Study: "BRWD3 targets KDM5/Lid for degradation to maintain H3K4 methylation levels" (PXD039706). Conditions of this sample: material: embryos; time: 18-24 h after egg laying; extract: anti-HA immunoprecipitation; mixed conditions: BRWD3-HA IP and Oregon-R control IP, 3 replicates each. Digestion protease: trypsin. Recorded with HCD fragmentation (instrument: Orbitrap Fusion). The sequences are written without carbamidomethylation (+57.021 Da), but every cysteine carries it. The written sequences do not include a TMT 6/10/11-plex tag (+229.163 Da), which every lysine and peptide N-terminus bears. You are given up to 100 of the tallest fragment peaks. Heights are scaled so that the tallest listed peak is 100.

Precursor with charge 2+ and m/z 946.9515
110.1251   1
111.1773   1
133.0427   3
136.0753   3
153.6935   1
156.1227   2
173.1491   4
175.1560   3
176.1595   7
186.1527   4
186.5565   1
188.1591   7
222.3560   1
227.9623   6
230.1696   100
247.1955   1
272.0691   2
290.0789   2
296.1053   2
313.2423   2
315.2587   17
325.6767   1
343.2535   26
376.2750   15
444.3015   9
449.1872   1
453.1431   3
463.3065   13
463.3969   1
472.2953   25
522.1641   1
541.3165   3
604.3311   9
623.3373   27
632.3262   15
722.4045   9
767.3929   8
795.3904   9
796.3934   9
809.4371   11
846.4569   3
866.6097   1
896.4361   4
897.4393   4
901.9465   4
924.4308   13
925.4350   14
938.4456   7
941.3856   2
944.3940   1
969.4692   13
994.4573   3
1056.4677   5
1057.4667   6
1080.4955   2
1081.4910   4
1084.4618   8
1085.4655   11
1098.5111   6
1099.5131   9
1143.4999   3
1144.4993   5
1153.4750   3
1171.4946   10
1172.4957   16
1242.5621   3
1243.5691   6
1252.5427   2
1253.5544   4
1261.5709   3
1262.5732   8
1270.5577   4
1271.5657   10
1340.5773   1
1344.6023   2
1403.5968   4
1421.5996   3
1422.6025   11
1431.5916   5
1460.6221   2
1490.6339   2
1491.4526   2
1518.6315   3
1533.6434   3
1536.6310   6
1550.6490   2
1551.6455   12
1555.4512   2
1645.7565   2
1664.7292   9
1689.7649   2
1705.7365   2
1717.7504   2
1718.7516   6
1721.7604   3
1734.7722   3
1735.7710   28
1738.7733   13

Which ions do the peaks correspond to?
376.2750 y1+, 463.3065 y2+, 623.3373 y3+, 722.4045 y4+, 809.4371 y5+, 969.4692 y6+, 1098.5111 y7+, 1261.5709 y8+, 1421.5996 y9+, 1550.6490 y10+, 343.2535 b1+, 472.2953 b2+, 632.3262 b3+, 795.3904 b4+, 924.4308 b5+, 1084.4618 b6+, 1171.4946 b7+, 1270.5577 b8+, 1080.4955 y7-H2O+, 1081.4910 y7-NH3+, 1243.5691 y8-H2O+, 1403.5968 y9-H2O+, 1153.4750 b7-H2O+, 1252.5427 b8-H2O+, 315.2587 a1+, 444.3015 a2+, 604.3311 a3+, 767.3929 a4+, 896.4361 a5+, 1056.4677 a6+, 1143.4999 a7+, 1242.5621 a8+, 272.0691 internal-EC-H2O, 290.0789 internal-EC, 453.1431 internal-ECY, 133.0427 immonium C(cam), 136.0753 immonium Y, 230.1696 whole tag, 796.3934 b4+ isotope, 925.4350 b5+ isotope, 1057.4667 a6+ isotope

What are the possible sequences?
LECYECSVCSK
Posterior probability: 0.99

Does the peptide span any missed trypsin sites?
Missed cleavages: none.

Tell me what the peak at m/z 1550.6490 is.
That's y10+ at m/z 1550.6490, in other words the last 10 residues (ECYECSVCSK), charge 1+.